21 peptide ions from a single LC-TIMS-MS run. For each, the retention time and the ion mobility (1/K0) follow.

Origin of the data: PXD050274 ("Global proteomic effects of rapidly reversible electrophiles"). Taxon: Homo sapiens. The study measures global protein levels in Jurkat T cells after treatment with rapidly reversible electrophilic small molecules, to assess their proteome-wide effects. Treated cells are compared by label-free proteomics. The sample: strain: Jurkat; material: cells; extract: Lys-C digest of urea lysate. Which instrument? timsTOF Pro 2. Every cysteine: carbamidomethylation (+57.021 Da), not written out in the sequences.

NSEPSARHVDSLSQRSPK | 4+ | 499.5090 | 15.2 min | 0.801
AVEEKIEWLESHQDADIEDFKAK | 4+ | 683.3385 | 32.8 min | 0.918
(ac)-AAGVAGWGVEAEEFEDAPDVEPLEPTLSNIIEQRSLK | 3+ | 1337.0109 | 52.6 min | 1.170
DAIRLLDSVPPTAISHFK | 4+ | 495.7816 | 38.2 min | 0.818
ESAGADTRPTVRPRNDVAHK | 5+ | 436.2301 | 13.8 min | 0.757
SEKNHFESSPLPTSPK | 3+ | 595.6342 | 23.4 min | 0.875
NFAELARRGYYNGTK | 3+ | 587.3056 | 25.2 min | 0.872
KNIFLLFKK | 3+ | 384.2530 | 31.2 min | 0.705
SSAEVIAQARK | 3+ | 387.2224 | 16.9 min | 0.732
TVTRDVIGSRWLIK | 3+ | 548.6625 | 30.4 min | 0.873
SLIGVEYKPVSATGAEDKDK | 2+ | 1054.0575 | 26.3 min | 1.218
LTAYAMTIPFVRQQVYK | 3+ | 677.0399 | 39.2 min | 0.907
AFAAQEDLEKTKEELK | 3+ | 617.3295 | 27.1 min | 0.895
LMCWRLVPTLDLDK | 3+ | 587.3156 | 41.9 min | 0.824
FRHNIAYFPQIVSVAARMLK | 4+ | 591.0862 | 42.6 min | 0.931
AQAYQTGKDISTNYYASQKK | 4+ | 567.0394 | 21.1 min | 0.882
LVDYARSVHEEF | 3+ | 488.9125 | 28.8 min | 0.780
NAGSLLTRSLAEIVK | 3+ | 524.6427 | 39.5 min | 0.795
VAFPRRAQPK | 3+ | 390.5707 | 16.1 min | 0.755
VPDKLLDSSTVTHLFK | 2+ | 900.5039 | 32.5 min | 1.182
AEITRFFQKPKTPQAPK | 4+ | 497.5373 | 24.9 min | 0.842